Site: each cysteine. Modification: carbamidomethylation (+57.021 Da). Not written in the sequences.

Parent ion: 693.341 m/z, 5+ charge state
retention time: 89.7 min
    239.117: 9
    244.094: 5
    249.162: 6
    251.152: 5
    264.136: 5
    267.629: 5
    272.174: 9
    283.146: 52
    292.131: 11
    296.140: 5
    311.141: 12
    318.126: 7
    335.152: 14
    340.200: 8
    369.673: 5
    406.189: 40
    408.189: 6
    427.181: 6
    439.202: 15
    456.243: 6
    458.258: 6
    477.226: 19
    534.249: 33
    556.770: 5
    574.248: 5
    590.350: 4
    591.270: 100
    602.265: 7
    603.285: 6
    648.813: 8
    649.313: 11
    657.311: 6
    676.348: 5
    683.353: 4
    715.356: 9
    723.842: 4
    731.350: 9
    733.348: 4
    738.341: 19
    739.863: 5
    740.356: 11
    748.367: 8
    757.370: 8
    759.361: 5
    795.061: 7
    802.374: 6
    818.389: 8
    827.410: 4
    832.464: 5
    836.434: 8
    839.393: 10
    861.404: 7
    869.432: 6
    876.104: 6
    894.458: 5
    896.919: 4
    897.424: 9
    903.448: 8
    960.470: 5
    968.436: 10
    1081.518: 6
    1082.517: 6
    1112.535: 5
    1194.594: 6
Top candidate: unassigned

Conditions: Taxon: Bombyx mori. Recorded for this sample: material: whole animal; time: egg, freshly laid (white); stage: egg. Digest: trypsin. Spectra were recorded on Orbitrap Exploris 480 using HCD fragmentation.